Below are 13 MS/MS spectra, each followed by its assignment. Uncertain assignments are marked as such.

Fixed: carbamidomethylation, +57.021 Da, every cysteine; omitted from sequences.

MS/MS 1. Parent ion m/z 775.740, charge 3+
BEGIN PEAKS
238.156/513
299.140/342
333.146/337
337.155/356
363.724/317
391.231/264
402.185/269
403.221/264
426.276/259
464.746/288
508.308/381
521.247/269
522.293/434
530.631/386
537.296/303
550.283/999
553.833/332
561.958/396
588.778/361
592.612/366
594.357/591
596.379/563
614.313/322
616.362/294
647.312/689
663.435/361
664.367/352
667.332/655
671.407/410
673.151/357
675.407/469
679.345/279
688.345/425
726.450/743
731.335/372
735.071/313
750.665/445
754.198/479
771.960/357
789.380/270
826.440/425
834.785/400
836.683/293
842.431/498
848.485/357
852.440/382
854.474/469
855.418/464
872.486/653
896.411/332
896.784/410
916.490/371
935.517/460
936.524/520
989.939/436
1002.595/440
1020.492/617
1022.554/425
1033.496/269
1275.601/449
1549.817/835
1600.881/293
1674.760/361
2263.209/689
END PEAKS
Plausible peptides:
#1 QLAGLLFELGCTSSALQIFEK (0.90)
Fragment matches: 664.367: y5; 848.485: y7; 935.517: y8; 1022.554: y9; 596.379: b6; 872.486: b8; 854.474: b8-H2O; 936.524: y8 M+1

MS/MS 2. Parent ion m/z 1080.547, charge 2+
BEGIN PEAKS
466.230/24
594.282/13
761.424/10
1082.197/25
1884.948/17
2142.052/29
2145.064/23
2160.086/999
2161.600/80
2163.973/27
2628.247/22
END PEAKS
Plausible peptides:
#1 IYHCNINSQGVICLDILK (0.60)
Fragment matches: 761.424: y6; 2160.086: precursor

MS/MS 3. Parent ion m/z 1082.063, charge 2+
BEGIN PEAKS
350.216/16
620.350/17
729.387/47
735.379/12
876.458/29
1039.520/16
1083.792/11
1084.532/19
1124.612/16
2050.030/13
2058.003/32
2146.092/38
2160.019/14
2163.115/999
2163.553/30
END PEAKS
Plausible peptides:
#1 IHVNGVDYLIYFPITQDR (0.90)
Fragment matches: 729.387: y6; 876.458: y7; 1039.520: y8; 2050.030: y17; 350.216: b3; 620.350: b6; 735.379: b7; 1124.612: b10; 2163.115: precursor

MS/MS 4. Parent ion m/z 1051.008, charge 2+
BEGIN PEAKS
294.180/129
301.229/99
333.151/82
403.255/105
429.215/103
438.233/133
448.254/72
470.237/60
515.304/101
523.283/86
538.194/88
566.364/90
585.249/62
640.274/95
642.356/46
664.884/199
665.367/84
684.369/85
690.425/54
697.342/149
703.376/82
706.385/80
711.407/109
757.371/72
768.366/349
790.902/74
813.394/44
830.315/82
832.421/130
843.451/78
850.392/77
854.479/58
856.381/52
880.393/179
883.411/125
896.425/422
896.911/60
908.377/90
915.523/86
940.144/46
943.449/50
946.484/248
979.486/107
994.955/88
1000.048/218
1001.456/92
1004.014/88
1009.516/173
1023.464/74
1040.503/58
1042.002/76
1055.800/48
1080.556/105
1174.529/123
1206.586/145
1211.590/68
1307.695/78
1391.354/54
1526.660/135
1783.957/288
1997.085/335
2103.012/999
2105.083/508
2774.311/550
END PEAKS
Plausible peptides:
#1 LLQGFSEDMAIQAQQM[+15.9949]FK (0.90)
Fragment matches: 294.180: y2; 697.342: y5; 768.366: y6; 896.425: y7; 1009.516: y8; 1080.556: y9; 1211.590: y10; 1042.002: precursor-H2O^2

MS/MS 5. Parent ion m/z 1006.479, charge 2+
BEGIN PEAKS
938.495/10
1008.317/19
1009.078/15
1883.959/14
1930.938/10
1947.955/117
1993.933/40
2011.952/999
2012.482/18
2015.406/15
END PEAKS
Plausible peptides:
#1 VSGLM[+15.9949]M[+15.9949]ANHTSISSLFER (0.60)
Fragment matches: 938.495: y8; 2011.952: precursor

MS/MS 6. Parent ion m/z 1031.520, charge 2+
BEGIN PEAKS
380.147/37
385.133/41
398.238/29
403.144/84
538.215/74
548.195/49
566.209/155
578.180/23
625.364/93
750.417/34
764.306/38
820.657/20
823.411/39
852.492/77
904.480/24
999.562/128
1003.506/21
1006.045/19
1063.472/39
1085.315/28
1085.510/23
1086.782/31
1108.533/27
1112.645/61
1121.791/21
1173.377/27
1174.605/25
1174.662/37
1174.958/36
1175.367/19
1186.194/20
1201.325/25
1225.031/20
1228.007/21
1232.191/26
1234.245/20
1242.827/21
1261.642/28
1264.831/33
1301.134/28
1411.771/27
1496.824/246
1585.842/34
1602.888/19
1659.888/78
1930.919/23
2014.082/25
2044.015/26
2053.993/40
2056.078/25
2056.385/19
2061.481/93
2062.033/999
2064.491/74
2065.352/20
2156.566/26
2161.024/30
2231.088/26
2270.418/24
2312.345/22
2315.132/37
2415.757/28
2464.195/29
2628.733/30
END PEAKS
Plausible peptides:
#1 ADSEYPTWLFQVNLGPPK (0.90)
Fragment matches: 398.238: y4; 625.364: y6; 852.492: y8; 999.562: y9; 1112.645: y10; 1496.824: y13; 1659.888: y14; 403.144: b4; 566.209: b5; 764.306: b7; 1063.472: b9; 385.133: b4-H2O; 548.195: b5-H2O; 538.215: a5; 2062.033: precursor; 380.147: SEY internal

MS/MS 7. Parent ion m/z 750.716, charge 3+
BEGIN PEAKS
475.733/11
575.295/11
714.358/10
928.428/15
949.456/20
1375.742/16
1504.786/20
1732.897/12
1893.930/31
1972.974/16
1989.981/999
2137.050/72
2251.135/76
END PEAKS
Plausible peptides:
#1 LFPCLDELISIHSQFFQR (0.90)
Fragment matches: 949.456: y7; 575.295: y9^2; 1375.742: y11; 1504.786: y12; 1732.897: y14; 1989.981: y16; 2137.050: y17

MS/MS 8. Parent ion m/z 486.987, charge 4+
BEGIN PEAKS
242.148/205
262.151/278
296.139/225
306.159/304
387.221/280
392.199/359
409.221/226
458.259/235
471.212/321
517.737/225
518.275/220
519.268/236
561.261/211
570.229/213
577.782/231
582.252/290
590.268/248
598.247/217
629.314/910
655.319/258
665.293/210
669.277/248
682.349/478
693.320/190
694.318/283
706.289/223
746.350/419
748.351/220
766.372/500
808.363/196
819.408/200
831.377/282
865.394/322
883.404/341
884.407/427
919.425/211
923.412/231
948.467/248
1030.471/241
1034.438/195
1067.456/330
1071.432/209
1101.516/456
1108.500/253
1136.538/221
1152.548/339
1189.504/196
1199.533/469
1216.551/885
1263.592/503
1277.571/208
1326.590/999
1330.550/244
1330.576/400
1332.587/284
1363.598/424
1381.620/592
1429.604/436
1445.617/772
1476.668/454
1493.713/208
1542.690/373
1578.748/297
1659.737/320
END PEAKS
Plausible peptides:
#1 VSVTINDDGTLHM[+15.9949]HFSR (0.99)
Fragment matches: 262.151: y2; 409.221: y3; 693.320: y5; 1101.516: y9; 1216.551: y10; 1445.617: y12; 1659.737: y14; 387.221: b4; 392.199: y3-NH3; 629.314: y5-CH4SO; 766.372: y6-CH4SO; 1152.548: y10-CH4SO; 1199.533: y10-NH3; 883.404: b9-H2O; 884.407: b9-NH3; 1381.620: b13-H2O

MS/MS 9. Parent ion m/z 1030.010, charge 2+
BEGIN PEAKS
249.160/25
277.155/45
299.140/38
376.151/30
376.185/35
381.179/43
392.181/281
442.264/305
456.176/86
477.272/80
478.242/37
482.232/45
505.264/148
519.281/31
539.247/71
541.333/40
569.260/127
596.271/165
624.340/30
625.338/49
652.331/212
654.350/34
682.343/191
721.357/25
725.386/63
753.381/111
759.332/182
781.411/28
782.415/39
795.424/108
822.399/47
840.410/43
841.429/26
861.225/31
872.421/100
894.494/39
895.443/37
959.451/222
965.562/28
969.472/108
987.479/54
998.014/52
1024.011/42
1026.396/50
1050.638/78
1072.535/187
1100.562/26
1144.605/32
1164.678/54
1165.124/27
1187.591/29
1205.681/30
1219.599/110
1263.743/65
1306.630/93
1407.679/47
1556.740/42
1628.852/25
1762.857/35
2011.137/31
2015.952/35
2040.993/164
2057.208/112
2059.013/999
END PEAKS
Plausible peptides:
#1 YLDLFTSFISLYNTSM[+15.9949]K (0.99)
Fragment matches: 381.179: y3; 482.232: y4; 596.271: y5; 759.332: y6; 872.421: y7; 959.451: y8; 1072.535: y9; 1219.599: y10; 1306.630: y11; 1407.679: y12; 277.155: b2; 392.181: b3; 505.264: b4; 652.331: b5; 753.381: b6; 840.410: b7; 987.479: b8; 1100.562: b9; 1187.591: b10; 822.399: b7-H2O; 969.472: b8-H2O; 249.160: a2; 477.272: a4; 624.340: a5; 725.386: a6; 2059.013: precursor; 376.185: DLF internal

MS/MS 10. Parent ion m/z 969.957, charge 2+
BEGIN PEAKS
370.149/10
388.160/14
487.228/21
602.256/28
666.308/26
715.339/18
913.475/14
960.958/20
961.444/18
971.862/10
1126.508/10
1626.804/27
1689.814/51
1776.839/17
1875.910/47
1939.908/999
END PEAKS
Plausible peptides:
#1 YSHVNLVVM[+15.9949]VDGFEGEK (0.90)
Fragment matches: 666.308: y6; 1126.508: y10; 388.160: b3; 487.228: b4; 370.149: b3-H2O; 960.958: precursor-H2O^2; 961.444: precursor-NH3^2

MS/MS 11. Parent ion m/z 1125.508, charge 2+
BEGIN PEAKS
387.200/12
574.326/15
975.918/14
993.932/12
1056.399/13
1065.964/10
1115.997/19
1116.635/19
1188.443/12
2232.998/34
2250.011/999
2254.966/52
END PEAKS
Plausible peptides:
#1 WLSASVNDDVDTDEESAQLR (0.60)
Fragment matches: 574.326: y5; 975.918: y18^2; 387.200: b3; 2250.011: precursor

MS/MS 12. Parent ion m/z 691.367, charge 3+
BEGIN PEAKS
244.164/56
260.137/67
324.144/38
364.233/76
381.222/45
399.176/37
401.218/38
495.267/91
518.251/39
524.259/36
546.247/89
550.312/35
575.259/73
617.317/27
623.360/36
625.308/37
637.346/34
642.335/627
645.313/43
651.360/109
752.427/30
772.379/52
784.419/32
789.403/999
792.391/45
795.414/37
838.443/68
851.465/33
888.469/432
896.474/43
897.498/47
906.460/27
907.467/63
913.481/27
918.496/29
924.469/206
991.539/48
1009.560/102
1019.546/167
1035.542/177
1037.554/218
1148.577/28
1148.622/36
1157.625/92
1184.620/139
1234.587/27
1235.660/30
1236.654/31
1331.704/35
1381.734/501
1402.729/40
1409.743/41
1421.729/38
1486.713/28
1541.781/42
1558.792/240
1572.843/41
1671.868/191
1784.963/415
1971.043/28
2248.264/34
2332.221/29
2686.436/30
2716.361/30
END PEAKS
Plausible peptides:
#1 TWLIHWSLFVFFNHPK (0.99)
Fragment matches: 244.164: y2; 381.222: y3; 495.267: y4; 642.335: y5; 789.403: y6; 888.469: y7; 1035.542: y8; 1148.622: y9; 1235.660: y10; 1421.729: y11; 1558.792: y12; 1671.868: y13; 1784.963: y14; 1971.043: y15; 401.218: b3; 651.360: b5; 924.469: b7; 1037.554: b8; 1184.620: b9; 625.308: y5-NH3; 772.379: y6-NH3; 1541.781: y12-NH3; 906.460: b7-H2O; 1019.546: b8-H2O; 260.137: a2; 896.474: a7; 1009.560: a8; 324.144: HW internal; 364.233: LIH internal; 399.176: FNH internal; 524.259: IHWS internal; 546.247: FFNH internal; 550.312: WLIH internal; 1236.654: y10 M+1

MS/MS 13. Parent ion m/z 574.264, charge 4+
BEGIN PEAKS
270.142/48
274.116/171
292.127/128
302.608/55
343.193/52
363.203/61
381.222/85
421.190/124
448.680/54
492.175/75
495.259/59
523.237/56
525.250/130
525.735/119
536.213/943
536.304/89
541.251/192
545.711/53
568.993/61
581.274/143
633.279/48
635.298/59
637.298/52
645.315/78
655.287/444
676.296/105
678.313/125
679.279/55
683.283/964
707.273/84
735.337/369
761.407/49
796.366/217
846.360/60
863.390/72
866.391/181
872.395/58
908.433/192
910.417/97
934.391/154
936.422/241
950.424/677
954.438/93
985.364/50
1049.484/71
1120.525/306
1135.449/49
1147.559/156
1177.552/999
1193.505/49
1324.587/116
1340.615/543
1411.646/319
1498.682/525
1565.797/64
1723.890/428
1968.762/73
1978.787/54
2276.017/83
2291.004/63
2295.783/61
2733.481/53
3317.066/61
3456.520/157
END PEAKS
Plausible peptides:
#1 [-17.0265]-QYFNFLSAYGAVSQGHCHPK (0.99)
Fragment matches: 381.222: y3; 541.251: y4; 678.313: y5; 735.337: y6; 863.390: y7; 950.424: y8; 1049.484: y9; 525.250: y9^2; 1120.525: y10; 1177.552: y11; 1340.615: y12; 1411.646: y13; 1498.682: y14; 536.213: b4; 683.283: b5; 796.366: b6; 954.438: b8; 846.360: y7-NH3; 936.422: b8-H2O; 655.287: a5; 292.127: AYG internal; 492.175: GHCH internal

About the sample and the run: Species: Mus musculus. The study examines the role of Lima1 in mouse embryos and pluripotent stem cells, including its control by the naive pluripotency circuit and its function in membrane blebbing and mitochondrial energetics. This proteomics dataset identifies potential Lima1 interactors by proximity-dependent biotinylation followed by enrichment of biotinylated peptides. The protein sample was treated with trypsin for digestion. Acquired on timsTOF Pro. These are deconvoluted peaks, so an ion of higher charge, the precursor included, can appear at its 1+ m/z.